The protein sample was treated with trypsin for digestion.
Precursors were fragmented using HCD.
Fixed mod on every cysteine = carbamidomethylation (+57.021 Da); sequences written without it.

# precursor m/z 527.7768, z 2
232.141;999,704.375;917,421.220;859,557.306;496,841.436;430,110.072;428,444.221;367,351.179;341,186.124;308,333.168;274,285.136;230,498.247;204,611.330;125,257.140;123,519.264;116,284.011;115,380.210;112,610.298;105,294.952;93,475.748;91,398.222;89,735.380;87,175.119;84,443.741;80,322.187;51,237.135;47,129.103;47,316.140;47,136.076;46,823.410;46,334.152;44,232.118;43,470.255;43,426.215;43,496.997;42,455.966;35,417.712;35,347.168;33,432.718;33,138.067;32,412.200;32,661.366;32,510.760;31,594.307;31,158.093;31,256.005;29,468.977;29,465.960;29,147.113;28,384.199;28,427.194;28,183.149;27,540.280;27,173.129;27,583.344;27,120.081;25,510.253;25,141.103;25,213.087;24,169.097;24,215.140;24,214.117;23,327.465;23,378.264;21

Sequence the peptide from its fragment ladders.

A precursor at m/z 527.7768 with charge 2+ means a neutral mass of 1053.539 Da.

y series read C-terminus first; origin at water plus a proton (19.018):
y1 175.119: +156.101 = R
y2 232.141: +57.022 = G
y3 347.168: +115.027 = D
y4 444.221: +97.053 = P
y5 557.306: +113.085 = L/I
y6 704.375: +147.069 = F
y7 841.436: +137.061 = H
Last y ion to whole peptide (MH+): 213.11 = possibly G + R, or N + V

Take a proton (1.007) as the start and read the b series from the N-terminus:
b2 214.117: +213.110 = possibly G + R, or N + V
b3 351.179: +137.062 = H
b4 498.247: +147.068 = F
b5 611.330: +113.083 = L/I
b7 823.410: +212.080 = possibly D + P
Delta (MH+ - H2O - last b): 213.13 = possibly G + R, or N + V

Combined: [213.110]HFLPDGR. These steps give only the mass of each gap. I and L are not distinguished.

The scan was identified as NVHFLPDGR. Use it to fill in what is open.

213.110 Da is NV, whose residues add up to 213.111.
Total: 1053.536 Da calculated, 1053.539 Da from the precursor.

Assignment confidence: firm, 99%
Fragment annotation: 110.072 -> Imm-H, 120.081 -> Imm-F, 158.093 -> y1-NH3, 175.119 -> y1, 186.124 -> a2, 213.087 -> int. PD, 214.117 -> b2, 232.141 -> y2, 237.135 -> int. VH, 257.140 -> int. HF-CO, 285.136 -> int. HF, 333.168 -> b3-H2O, 334.152 -> b3-NH3, 347.168 -> y3, 351.179 -> b3, 398.222 -> int. HFL, 421.220 -> y7++, 426.215 -> y4-H2O, 427.194 -> y4-NH3, 444.221 -> y4, 470.255 -> a4, 498.247 -> b4, 519.264 -> parent-NH3++, 540.280 -> y5-NH3, 557.306 -> y5, 594.307 -> b5-NH3, 611.330 -> b5, 704.375 -> y6, 823.410 -> b7, 841.436 -> y7